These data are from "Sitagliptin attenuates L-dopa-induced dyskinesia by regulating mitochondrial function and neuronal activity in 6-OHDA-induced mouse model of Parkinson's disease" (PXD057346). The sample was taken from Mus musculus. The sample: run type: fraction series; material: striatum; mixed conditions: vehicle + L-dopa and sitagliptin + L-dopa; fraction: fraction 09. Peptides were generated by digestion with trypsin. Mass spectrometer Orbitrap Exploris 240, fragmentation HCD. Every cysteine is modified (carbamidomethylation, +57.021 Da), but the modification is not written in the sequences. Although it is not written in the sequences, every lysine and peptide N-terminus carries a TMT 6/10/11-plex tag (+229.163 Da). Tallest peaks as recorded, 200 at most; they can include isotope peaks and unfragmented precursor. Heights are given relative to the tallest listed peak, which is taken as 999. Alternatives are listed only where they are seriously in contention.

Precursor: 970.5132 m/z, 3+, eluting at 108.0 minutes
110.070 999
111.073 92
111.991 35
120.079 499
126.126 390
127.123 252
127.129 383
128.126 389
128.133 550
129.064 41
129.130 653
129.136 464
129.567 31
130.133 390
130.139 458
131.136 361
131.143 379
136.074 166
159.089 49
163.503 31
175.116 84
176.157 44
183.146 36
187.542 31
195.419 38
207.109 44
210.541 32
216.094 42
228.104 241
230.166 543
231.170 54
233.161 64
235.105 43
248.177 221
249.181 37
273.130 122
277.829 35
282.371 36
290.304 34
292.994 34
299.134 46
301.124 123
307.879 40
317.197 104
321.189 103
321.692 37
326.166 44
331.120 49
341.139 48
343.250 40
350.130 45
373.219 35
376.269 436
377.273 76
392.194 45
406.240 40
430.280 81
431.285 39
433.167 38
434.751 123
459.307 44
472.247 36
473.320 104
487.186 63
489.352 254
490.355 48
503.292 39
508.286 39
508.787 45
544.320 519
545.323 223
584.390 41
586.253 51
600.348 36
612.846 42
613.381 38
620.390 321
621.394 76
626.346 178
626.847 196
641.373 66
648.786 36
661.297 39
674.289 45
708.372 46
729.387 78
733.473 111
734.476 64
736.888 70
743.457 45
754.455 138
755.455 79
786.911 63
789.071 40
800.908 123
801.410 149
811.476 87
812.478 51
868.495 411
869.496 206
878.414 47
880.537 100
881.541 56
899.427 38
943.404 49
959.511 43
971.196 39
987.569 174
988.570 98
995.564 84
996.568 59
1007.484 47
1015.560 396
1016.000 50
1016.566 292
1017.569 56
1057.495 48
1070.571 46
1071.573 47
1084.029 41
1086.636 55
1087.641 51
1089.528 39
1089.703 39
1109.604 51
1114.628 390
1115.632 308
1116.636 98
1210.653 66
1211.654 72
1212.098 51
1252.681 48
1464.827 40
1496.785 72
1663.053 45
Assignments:
376.269	y1
489.352	y2
620.390	y3
733.473	y4
880.537	y5
995.564	y6
1109.604	y7
1210.653	y8
317.197	b1
430.280	b2
544.320	b3
641.373	b4
754.455	b5
811.476	b6
868.495	b7
1015.560	b8
1114.628	b9
626.346	b10 2+
800.908	b13 2+
613.381	a4
987.569	a8
1086.636	a9
216.094	int. TN
273.130	int. HY-CO
301.124	int. HY
331.120	int. TND
350.130	int. YGE
392.194	int. FIM
472.247	int. PLGGF
487.186	int. HYGE
110.070	imm(H)
120.079	imm(F)
136.074	imm(Y)
230.166	cleaved tag
126.126	reporter
127.123	reporter
127.129	reporter
128.126	reporter
128.133	reporter
129.130	reporter
129.136	reporter
130.133	reporter
130.139	reporter
131.136	reporter
131.143	reporter
111.073	imm(H) M+1
231.170	cleaved tag M+1
377.273	y1 M+1
431.285	b2 M+1
490.355	y2 M+1
545.323	b3 M+1
621.394	y3 M+1
626.847	b10 2+ M+1
734.476	y4 M+1
755.455	b5 M+1
801.410	b13 2+ M+1
812.478	b6 M+1
869.496	b7 M+1
881.541	y5 M+1
988.570	a8 M+1
996.568	y6 M+1
1016.566	b8 M+1
1017.569	b8 M+2
1087.641	a9 M+1
1115.632	b9 M+1
1116.636	b9 M+2
1211.654	y8 M+1
Sequence: SINPLGGFVHYGEVTNDFIMLK
Est. probability: 0.99
Modified residues: only the fixed ones
Formula: C129[13C]8H211N29[15N]2O36S
Theoretical neutral mass: 2908.5563 Da
Bonds covered: 19 of 21